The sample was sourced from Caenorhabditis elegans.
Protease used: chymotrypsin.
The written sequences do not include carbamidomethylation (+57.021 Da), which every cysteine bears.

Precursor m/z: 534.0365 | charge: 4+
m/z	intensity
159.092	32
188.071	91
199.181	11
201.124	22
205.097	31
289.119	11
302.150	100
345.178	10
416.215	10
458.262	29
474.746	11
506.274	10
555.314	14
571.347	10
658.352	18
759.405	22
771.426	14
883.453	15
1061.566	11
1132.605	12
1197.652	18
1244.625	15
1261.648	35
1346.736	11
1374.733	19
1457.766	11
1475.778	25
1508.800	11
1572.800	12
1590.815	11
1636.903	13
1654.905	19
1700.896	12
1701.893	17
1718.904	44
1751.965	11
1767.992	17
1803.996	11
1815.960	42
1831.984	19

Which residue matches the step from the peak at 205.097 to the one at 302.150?
The interval measures 97.053 and matches proline (P), residue mass 97.053.

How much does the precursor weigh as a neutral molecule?
M = (m/z − 1.00728) × 4 = 2132.117 Da.

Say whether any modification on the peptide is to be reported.
Modified: yes (oxidation on M5).

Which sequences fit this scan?
KSAEM(+15.99)KEKLAEITKDLPW
Assignment confidence: 99%

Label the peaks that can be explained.
Imm-W = 159.092, y(1) = 205.097, y(2) = 302.150, internal TKD = 345.178, b(4) = 416.215, internal ITKD = 458.262, b(8)^2 = 474.746, y(5) = 658.352, y(6) = 759.405, b(9) = 1061.566, b(10) = 1132.605, b(11)-64 = 1197.652, b(11)-17 = 1244.625, b(11) = 1261.648, a(12) = 1346.736, b(12) = 1374.733, b(13)-18 = 1457.766, b(13) = 1475.778, b(15)-64 = 1654.905, b(15)-18 = 1700.896, b(15)-18 iso1 = 1701.893, b(15) = 1718.904, b(16)-64 = 1767.992, a(16) = 1803.996, b(16) = 1831.984